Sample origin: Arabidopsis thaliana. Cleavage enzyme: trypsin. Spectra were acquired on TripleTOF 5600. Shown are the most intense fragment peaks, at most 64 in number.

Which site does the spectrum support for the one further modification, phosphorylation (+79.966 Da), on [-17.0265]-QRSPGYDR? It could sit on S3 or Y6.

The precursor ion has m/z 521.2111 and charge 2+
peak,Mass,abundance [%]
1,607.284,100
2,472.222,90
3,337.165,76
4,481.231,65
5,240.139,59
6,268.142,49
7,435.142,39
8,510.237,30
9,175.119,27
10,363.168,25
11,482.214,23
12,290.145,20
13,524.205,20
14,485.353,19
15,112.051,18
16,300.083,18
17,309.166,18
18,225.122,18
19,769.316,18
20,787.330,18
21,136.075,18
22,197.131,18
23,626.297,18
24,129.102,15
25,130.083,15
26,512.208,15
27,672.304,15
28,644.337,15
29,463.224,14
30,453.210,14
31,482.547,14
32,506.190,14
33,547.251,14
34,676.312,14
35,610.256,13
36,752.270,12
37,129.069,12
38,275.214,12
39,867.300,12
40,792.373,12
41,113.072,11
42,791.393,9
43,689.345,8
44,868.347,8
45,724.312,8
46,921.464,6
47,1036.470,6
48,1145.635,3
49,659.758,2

b3 at 435.142, y4 at 510.237 and y5 at 607.284 can be matched with the modification on S3, but not with it on Y6. The site of modification is S3; the peptide is [-17.0265]-QRS[+79.9663]PGYDR.

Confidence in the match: 99%
Fragment ions:
136.08,immonium Y
175.12,y1
268.14,b2
290.15,y2
337.17,b3-H3PO4
435.14,b3
453.21,y3
472.22,parent-H3PO4++
510.24,y4
512.21,parent-H2O++
607.28,y5
676.31,y6-H3PO4
752.27,b6
769.32,b7-H3PO4
867.30,b7